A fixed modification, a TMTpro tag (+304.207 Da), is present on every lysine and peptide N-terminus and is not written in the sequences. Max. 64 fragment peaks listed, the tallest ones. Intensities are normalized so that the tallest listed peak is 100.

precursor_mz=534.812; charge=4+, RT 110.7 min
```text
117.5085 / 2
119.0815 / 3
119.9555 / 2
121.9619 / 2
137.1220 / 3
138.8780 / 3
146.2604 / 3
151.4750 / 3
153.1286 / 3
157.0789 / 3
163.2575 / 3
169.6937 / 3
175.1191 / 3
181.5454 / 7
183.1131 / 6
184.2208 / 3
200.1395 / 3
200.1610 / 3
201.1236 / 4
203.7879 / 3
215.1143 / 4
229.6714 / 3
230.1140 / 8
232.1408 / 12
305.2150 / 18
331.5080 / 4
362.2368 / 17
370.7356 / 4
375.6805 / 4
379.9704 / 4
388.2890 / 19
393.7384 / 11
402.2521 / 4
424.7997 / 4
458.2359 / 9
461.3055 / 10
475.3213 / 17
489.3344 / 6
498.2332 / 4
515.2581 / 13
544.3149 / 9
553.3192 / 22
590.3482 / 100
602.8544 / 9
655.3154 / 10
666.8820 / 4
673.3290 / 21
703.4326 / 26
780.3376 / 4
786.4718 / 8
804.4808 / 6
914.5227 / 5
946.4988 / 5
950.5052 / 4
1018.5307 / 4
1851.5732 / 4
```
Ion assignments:
- 590.3482: b3
- 703.4326: b4
- 553.3192: y8^2
- 673.3290: y7
- 305.2150: whole tag
- 475.3213: b2
- 362.2368: b1
- 515.2581: y5
- 232.1408: y2
- 655.3154: y7-H2O
- 544.3149: y8-H2O^2
- 458.2359: y4
- 602.8544: y9^2
- 230.1140: int(TQ)
- 786.4718: b5-H2O
- 804.4808: b5
- 914.5227: b6-H2O
- 498.2332: y5-NH3
- 215.1143: y2-NH3
- 666.8820: y10^2
- 175.1191: y1
Candidate: GIDLTQVKGTGPEGR - 99%
Modified residues: only the fixed ones; Formula: C80[13C]14H160N22[15N]4O29; Calculated mass: 2135.2196 Da; Intensity explained: 68%; Bond coverage: 12 of 14; From protein: Dihydrolipoyllysine-residue acetyltransferase component of pyruvate dehydrogenase complex, mitochondrial (Dlat, Q8BMF4); Position in protein: 364-378; Protein's organism: Mus musculus

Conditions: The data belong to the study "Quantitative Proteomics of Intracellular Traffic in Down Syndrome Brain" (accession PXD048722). Organism of origin: Mus musculus. The enzyme used for digestion was trypsin. The instrument was Orbitrap Fusion.